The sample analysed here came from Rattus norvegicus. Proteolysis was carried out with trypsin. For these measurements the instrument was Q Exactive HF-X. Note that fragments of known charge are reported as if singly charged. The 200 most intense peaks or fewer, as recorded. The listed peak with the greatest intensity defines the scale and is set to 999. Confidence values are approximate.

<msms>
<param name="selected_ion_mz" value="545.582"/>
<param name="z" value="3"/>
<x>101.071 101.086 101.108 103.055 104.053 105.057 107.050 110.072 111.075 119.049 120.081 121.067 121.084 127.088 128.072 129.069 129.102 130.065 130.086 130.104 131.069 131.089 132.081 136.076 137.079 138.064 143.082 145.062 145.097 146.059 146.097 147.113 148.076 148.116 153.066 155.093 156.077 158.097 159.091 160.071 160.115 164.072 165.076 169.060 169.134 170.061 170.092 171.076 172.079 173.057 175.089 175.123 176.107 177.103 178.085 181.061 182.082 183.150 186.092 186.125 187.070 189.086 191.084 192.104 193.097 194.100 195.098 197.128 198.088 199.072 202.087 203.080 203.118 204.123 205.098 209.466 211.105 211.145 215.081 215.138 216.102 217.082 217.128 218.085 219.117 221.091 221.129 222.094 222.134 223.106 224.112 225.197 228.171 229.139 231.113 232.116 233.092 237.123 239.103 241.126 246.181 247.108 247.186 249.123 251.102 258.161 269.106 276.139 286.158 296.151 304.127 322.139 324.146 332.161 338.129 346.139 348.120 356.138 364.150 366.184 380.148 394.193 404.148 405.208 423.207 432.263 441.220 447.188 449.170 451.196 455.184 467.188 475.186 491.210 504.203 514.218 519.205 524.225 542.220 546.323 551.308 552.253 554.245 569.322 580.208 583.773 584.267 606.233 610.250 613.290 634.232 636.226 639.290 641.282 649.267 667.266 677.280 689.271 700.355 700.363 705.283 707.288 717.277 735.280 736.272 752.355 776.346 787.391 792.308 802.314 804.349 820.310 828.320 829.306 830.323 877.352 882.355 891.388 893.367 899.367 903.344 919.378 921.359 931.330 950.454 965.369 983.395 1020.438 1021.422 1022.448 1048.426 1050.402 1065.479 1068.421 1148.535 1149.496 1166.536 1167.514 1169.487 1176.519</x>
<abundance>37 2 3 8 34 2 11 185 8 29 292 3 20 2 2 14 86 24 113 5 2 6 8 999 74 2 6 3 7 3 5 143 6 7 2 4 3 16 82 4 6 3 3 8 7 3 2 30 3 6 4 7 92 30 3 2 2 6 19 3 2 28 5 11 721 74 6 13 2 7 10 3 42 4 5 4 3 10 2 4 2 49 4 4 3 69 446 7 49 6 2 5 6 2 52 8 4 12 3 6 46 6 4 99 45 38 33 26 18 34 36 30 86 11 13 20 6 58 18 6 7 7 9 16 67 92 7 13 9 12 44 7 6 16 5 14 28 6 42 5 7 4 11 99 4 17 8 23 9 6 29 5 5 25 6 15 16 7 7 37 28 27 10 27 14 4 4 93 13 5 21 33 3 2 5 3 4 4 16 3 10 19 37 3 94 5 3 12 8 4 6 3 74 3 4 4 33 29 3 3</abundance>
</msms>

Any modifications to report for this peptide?
Yes. Modification entry: oxidation on M9.

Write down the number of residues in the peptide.
The peptide is 13 residues long.

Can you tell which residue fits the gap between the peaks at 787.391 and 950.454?
The separation is 163.063, consistent with tyrosine (Y) at residue mass 163.063.

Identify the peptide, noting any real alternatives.
GYTFTDYAM[Oxidation]HWVK
Assignment confidence: 99%

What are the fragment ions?
147.113: y1
246.181: y2
432.263: y3
569.322: y4
787.391: y6
394.193: y6^2+
950.454: y7
1065.479: y8
1166.536: y9
583.773: y9^2+
221.091: b2
322.139: b3
919.378: b8
129.102: y1-18
130.086: y1-17
228.171: y2-18
551.308: y4-18
1148.535: y9-18
1149.496: y9-17
203.080: b2-18
304.127: b3-18
451.196: b4-18
552.253: b5-18
667.266: b6-18
830.323: b7-18
1048.426: b9-18
193.097: a2
891.388: a8
189.086: int(TD-28)
199.072: int(TD-18)
217.082: int(TD)
221.129: int(TF-28)
231.113: int(TF-18)
249.123: int(TF)
296.151: int(HW-28)
324.146: int(HW)
346.139: int(FTD-18)
356.138: int(AM[Oxidation]H)
364.150: int(FTD)
380.148: int(TDY)
519.205: int(YAM[Oxidation]H)
542.220: int(AM[Oxidation]HW)
101.108: K immonium
104.053: M immonium
110.072: H immonium
120.081: F immonium
136.076: Y immonium
159.091: W immonium
105.057: M immonium isotope
111.075: H immonium isotope
121.084: F immonium isotope
130.104: y1-18 isotope
131.089: y1-17 isotope
137.079: Y immonium isotope
148.116: y1 isotope
194.100: a2 isotope
218.085: int(TD) isotope
222.094: b2 isotope
222.134: int(TF-28) isotope
232.116: int(TF-18) isotope
247.186: y2 isotope

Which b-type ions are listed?
b2, b3 and b8.

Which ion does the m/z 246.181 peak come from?
m/z 246.181: y2, the last 2 residues (VK), charge 1+.

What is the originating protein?
Ig-like domain-containing protein (ENSRNOG00000062657, A0A8I6G1P7), residues 61 to 73; it is shared, with other genes numbering 3.

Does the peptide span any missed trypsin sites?
None.